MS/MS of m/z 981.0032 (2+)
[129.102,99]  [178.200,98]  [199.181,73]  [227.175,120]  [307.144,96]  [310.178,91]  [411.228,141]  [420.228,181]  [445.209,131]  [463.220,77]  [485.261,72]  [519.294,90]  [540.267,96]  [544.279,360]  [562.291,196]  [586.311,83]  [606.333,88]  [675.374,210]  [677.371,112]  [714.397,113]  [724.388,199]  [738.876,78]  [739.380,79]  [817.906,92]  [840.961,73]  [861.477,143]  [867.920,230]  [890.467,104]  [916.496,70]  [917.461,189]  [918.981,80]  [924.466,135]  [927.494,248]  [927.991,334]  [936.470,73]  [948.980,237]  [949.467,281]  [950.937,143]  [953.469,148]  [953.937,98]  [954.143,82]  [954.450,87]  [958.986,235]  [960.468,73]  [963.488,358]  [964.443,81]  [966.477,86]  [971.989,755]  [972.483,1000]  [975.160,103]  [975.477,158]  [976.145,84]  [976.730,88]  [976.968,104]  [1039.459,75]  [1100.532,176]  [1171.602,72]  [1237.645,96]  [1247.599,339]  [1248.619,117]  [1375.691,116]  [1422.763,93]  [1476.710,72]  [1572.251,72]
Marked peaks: 972.483 precursor-NH3 2+, 971.989 precursor-H2O 2+, 1247.599 y10, 867.920 y14 2+, 724.388 y6, 1100.532 y9, 953.469 y8, 861.477 b7, 411.228 y3, 924.466 y15 2+, 227.175 b2, 1375.691 y11, 714.397 b6, 129.102 y1-H2O, 540.267 y4, 817.906 b14-NH3 2+, 310.178 y2, 586.311 b5, 739.380 y12 2+ 13C, 738.876 y12 2+, 199.181 a2, 1476.710 y12, 485.261 b4
Putative IDs: {"ILEETKFFNDAIETYK": 0.99}
Modified residues: none
Molecular formula: C91H137N19O29
Precursor error: +4.5 ppm
Intensity explained: 44%
Cleavages seen: 11 of 15

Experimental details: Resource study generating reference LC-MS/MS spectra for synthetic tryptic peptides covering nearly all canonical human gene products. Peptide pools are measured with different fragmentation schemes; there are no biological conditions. Sample details: run type: standard. Fragmentation type: HCD. Source: synthetic peptides.